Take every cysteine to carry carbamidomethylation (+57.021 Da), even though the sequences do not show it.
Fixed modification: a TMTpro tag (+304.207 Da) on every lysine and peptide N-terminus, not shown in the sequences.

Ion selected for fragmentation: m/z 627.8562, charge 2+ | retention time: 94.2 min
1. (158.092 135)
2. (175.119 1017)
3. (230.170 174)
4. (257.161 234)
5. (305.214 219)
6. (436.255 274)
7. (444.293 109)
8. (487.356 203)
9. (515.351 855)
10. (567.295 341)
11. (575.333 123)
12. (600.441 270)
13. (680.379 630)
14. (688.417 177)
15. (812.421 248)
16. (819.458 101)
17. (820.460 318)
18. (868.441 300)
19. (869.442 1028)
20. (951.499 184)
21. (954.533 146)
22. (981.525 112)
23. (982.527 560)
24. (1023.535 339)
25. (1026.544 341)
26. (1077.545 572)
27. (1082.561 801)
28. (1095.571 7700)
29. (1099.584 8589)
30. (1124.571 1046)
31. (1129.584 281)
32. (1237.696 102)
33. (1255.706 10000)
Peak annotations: 175.119: y1+, 680.379: b3+, 567.295: b2+, 868.441: b5+, 436.255: b1+, 257.161: y2-NH3+, 305.214: cleaved tag, 688.417: y6+, 158.092: y1-NH3+, 575.333: y5+, 981.525: b6+, 444.293: y4+, 819.458: y7+
Top candidate: MMLMGLVR - good
Modified residues: only the fixed ones | Precursor error: -0.3 ppm | Bond coverage: 7 of 7 | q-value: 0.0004 | Observed mass: 1253.698 Da | Residues the ladder does not order: none

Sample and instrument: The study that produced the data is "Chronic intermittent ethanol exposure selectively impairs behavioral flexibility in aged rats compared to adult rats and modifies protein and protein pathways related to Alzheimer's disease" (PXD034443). Material from Rattus norvegicus was analysed. Sample conditions: material: hippocampus; time: young adult (8 weeks old at start); tmt mix: ethanol gavage and water gavage rats; fraction: 4. Proteins were proteolysed with trypsin. The peptides were measured on Q Exactive HF.